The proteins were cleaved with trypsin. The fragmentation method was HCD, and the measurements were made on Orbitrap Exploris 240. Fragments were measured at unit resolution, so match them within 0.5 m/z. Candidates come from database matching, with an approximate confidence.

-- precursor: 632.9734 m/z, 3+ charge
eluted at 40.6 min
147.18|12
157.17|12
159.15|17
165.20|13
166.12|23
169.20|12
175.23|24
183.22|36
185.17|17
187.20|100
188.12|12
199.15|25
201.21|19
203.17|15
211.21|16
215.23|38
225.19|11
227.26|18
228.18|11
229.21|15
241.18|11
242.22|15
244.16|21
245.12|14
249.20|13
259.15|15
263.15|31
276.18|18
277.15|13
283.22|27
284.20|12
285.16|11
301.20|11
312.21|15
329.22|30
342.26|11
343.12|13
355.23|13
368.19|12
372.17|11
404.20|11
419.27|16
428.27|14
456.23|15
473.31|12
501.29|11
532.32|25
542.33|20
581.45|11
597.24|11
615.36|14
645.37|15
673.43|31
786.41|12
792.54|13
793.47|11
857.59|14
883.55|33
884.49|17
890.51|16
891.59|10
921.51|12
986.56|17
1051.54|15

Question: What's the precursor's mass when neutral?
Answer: It is 1895.898 Da, since (m/z − 1.00728) × 3 gives that value.

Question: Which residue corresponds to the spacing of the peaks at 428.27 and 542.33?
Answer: Subtraction gives 114.06, which matches the residue mass of asparagine (N) (114.04).

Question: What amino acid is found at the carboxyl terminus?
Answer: Arginine, written R.

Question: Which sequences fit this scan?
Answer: FQQYFDNAPLMNVPGR [high]

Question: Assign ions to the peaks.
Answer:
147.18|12 n/a
157.17|12 y1-H2O
159.15|17 n/a
165.20|13 y3++
166.12|23 n/a
169.20|12 n/a
175.23|24 y1
183.22|36 n/a
185.17|17 n/a
187.20|100 n/a
188.12|12 n/a
199.15|25 n/a
201.21|19 n/a
203.17|15 n/a
211.21|16 n/a
215.23|38 n/a
225.19|11 n/a
227.26|18 n/a
228.18|11 n/a
229.21|15 n/a
241.18|11 n/a
242.22|15 n/a
244.16|21 n/a
245.12|14 n/a
249.20|13 n/a
259.15|15 b2-NH3
263.15|31 n/a
276.18|18 b2
277.15|13 n/a
283.22|27 n/a
284.20|12 n/a
285.16|11 n/a
301.20|11 n/a
312.21|15 y3-NH3
329.22|30 y3
342.26|11 n/a
343.12|13 n/a
355.23|13 n/a
368.19|12 n/a
372.17|11 n/a
404.20|11 b3
419.27|16 n/a
428.27|14 y4
456.23|15 n/a
473.31|12 n/a
501.29|11 n/a
532.32|25 n/a
542.33|20 y5
581.45|11 n/a
597.24|11 n/a
615.36|14 n/a
645.37|15 n/a
673.43|31 y6
786.41|12 y7
792.54|13 n/a
793.47|11 n/a
857.59|14 n/a
883.55|33 y8
884.49|17 y8 13C
890.51|16 n/a
891.59|10 n/a
921.51|12 n/a
986.56|17 n/a
1051.54|15 n/a